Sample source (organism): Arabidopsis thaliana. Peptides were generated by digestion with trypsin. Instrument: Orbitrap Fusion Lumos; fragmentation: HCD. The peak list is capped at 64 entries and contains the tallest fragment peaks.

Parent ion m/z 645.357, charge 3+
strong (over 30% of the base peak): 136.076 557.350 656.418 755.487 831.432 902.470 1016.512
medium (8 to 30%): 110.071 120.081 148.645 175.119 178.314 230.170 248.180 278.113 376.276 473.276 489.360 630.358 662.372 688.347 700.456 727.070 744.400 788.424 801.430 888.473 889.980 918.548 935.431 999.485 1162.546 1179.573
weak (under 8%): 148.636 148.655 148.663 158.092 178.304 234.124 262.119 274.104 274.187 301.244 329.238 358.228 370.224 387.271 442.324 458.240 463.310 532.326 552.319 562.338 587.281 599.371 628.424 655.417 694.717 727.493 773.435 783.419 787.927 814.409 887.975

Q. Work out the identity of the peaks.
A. immonium Y 136.076, y1-NH3 158.092, y1 175.119, cleaved tag 230.170, y2 274.187, int. YN 278.113, a1 301.244, b1 329.238, y3 387.271, b2 442.324, b3 557.350, a4 628.424, y5 630.358, b4 656.418, a5 727.493, y6 744.400, b5 755.487, y7-NH3 814.409, y7 831.432, y8 902.470, b6 918.548, y9-NH3 999.485, y9 1016.512, y10-NH3 1162.546, y10 1179.573

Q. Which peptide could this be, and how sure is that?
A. (tmt)-VLDVVYNASNNELVR, 99%

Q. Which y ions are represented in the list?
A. y1, y2, y3, y5, y6, y7, y8, y9 and y10.